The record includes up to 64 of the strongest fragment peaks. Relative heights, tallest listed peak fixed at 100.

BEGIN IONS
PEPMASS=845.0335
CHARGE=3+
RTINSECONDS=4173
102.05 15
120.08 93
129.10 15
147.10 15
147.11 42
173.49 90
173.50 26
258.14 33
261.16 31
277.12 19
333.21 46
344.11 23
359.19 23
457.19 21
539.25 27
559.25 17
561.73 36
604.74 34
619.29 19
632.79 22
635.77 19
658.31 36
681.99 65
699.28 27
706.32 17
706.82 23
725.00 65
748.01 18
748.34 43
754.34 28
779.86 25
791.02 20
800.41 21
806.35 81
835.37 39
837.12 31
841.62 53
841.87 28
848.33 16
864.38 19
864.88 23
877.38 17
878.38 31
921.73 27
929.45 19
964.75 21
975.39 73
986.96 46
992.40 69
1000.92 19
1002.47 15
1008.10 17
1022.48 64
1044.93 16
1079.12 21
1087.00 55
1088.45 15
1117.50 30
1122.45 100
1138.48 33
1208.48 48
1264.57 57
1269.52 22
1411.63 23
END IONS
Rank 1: SAVTSSGDTPVDFFFEFC[Carbamidomethyl]DYNK (prob. 0.99)
Modifications: carbamidomethylation on C18; Precursor mass error: -0.2 ppm; Matched intensity: 42%; Bond coverage: 13 of 21; Protein: Fascin (FSCN1, Q16658); Precursor neutral mass: 2532.079 Da; Termini: one end was not made by the enzyme; Order not shown by the fragments: S1-V3, G7-T9, P10-V11, E16-F17, D19-Y20
Fragment annotation:
1122.45	y8
120.08	imm. F
806.35	b9
975.39	y7
992.40	y16-NH3(2+)
1264.57	b13
147.11	y1
561.73	y8(2+)
258.14	b3
1138.48	y19(2+)
261.16	y2
1117.50	b12
699.28	y5
539.25	y4
359.19	b4
864.88	y13(2+) isotope
1411.63	b14
1269.52	y9
864.38	y13(2+)
1000.92	y16(2+)
129.10	y1-H2O
102.05	imm. E
1002.47	b11

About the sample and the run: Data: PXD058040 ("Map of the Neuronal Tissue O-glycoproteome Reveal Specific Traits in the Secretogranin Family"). Taxon: Homo sapiens. Experimental condition: strain: SH-SY5Y; material: conditioned culture medium (secretome); genotype: wild type; medium: serum-free RPMI. enzyme=trypsin. The instrument was Orbitrap Fusion, and the fragmentation method was HCD.